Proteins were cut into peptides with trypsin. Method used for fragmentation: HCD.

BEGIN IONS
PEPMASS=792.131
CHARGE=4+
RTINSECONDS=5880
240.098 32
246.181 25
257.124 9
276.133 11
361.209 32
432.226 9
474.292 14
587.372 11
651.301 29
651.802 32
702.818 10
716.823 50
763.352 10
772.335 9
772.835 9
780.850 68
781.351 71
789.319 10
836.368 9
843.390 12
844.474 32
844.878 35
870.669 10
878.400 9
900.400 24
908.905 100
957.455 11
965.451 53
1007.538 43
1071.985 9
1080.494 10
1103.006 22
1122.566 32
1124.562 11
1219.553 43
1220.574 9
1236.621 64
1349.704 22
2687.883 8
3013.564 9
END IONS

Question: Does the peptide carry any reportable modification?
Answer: Yes: carbamylation on the N-terminus.

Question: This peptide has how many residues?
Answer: Length: 25 residues.

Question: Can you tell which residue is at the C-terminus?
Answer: The residue is lysine (K).

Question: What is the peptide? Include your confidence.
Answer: (carb)-EREMAEIRDQMQQQLNDYEQLLDVK 99%

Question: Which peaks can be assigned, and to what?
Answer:
246.181: y2
257.124: int. QQ
361.209: y3
474.292: y4
587.372: y5
651.301: b10²⁺
651.802: b10²⁺ M+1
716.823: b11²⁺
772.335: b12-NH3²⁺
772.835: b12-NH3²⁺ M+1
780.850: b12²⁺
781.351: b12²⁺ M+1
789.319: b6
836.368: b13-NH3²⁺
844.474: y7
844.878: b13²⁺
900.400: b14-NH3²⁺
908.905: b14²⁺
965.451: b15²⁺
1007.538: y8
1122.566: y9
1236.621: y10
1349.704: y11

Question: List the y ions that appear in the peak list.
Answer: y2, y3, y4, y5, y7, y8, y9, y10 and y11.

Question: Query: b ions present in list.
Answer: b6, b10, b11, b12, b13, b14 and b15.

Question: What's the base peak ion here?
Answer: That peak, m/z 908.905, is b14²⁺: the first 14 residues (EREMAEIRDQMQQQ), charge 2+.

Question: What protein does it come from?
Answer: Lamin-B1 (LMNB1, P20700), residues 343 to 367.